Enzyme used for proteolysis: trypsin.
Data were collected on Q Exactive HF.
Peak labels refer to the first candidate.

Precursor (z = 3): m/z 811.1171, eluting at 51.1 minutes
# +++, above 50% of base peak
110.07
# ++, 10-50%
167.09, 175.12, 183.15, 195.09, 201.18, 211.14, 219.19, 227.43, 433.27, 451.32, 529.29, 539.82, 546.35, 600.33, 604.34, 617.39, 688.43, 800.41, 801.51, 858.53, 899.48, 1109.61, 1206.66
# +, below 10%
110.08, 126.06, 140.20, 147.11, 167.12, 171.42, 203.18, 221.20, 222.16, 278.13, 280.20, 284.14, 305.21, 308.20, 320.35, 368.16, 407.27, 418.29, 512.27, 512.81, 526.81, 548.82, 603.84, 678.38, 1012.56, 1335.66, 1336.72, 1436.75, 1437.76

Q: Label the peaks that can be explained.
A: 110.07 [immonium H], 167.09 [internal GH-28], 175.12 [y1], 183.15 [internal PL-28], 195.09 [internal GH], 211.14 [internal PL], 284.14 [internal PW], 305.21 [intact tag], 308.20 [internal PPL], 407.27 [internal PPLV], 433.27 [b1], 512.27 [y4-17], 529.29 [y4], 539.82 [b8-18^2], 546.35 [b2], 548.82 [b8^2], 600.33 [y5], 603.84 [y11^2], 604.34 [b9-18^2], 617.39 [b3], 688.43 [b4], 800.41 [y7], 801.51 [b5], 858.53 [b6], 899.48 [y8], 1012.56 [y9], 1109.61 [y10], 1206.66 [y11], 1436.75 [y13], 1437.76 [y13 isotope]

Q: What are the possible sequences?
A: {"(+304.21)-QLAALGHTEPPLVAEAPWAR": "near certain, 99%"}